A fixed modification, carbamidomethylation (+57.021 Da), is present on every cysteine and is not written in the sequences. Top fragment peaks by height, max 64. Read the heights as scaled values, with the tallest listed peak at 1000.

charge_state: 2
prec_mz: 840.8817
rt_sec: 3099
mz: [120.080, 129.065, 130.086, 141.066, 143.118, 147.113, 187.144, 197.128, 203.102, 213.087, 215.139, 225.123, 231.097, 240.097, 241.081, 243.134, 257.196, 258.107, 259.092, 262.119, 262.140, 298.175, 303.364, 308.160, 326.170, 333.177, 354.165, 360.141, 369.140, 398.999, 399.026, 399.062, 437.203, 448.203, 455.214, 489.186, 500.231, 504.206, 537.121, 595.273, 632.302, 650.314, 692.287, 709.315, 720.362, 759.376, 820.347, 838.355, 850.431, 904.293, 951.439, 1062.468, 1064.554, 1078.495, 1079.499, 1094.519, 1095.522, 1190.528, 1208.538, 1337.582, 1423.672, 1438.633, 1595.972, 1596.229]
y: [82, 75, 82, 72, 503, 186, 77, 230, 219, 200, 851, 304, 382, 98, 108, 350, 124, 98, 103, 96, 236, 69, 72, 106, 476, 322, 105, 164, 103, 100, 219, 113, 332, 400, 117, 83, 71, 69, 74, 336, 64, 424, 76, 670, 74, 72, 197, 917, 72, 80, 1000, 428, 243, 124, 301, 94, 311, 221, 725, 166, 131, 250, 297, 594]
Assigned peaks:
147.113	y1
262.140	y2
333.177	y3
448.203	y4
595.273	y5
709.315	y6
838.355	y7
951.439	y8
1079.499	y9
1208.538	y10
1337.582	y11
1438.633	y12
243.134	b2
130.086	y1-NH3
692.287	y6-NH3
820.347	y7-H2O
1062.468	y9-NH3
1190.528	y10-H2O
225.123	b2-H2O
326.170	b3-H2O
455.214	b4-H2O
215.139	a2
203.102	internal TE-CO
213.087	internal TE-H2O
231.097	internal TE
240.097	internal EQ-H2O
241.081	internal EE-H2O
258.107	internal EQ
259.092	internal EE
262.119	internal NF
360.141	internal TEE
500.231	internal EEQL
120.080	immonium F
Peptide call: ELTEEQLENFDADK [99%]
Modifications: none | Monoisotopic mass: 1679.7526 Da | Precursor mass error: -2.2 ppm | Matched intensity: 67% | Bond coverage: 12 of 13 | Stretches of unproven order: E1-L2

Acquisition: The sample under study is from Schistosoma mansoni. Experimental condition: material: esophageal fragment of adult worm; time: adult, 45 days after mouse infection. Enzymatic digestion was performed using trypsin. What were the spectra measured on? Q Exactive HF.